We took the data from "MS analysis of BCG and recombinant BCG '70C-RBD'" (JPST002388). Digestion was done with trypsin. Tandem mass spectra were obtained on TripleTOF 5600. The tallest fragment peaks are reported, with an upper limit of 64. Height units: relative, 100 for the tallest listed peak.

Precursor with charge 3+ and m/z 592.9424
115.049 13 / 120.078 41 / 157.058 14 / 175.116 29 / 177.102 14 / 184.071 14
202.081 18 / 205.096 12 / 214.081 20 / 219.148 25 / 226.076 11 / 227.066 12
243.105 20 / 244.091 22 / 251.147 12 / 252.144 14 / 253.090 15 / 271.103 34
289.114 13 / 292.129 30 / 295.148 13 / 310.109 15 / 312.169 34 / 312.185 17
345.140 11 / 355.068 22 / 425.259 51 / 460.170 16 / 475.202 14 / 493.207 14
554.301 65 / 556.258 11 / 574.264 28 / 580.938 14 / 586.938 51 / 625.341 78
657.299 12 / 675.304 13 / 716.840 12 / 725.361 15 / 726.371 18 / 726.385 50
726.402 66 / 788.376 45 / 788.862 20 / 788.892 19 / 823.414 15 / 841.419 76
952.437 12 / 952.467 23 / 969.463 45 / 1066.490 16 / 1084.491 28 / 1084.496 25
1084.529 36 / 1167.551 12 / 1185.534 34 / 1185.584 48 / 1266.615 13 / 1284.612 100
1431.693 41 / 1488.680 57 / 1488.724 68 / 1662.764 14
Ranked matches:
  GGSSGFVTDQDTAELHR [0.99]
Modifications: none
Molecular formula: C73H113N23O29
Calculated monoisotopic mass: 1775.8075 Da
Mass error: -1.2 ppm
Matched intensity: 65%
Measured neutral mass: 1775.805 Da
Order not shown by the fragments: L15-H16
Matched peaks: b2 at 115.049, imm F at 120.078, y1 at 175.116, GF-CO internal at 177.102, b3-H2O at 184.071, b3 at 202.081, GF internal at 205.096, DQ internal at 244.091, LH internal at 251.147, b4-H2O at 271.103, b4 at 289.114, SGF internal at 292.129, y2-NH3 at 295.148, TDQ internal at 345.140, y3 at 425.259, b6-H2O at 475.202, b6 at 493.207, y4 at 554.301, b7-H2O at 574.264, parent-H2O+++ at 586.938, y5 at 625.341, b8-H2O at 675.304, y6 at 726.385, y14++ at 788.376, y7-H2O at 823.414, y7 at 841.419, y8-NH3 at 952.437, y8 at 969.463, y9-H2O at 1066.490, y9 at 1084.496, y10-H2O at 1167.551, y10 at 1185.534, y11-H2O at 1266.615, y11 at 1284.612, y12 at 1431.693, y13 at 1488.724, y15 at 1662.764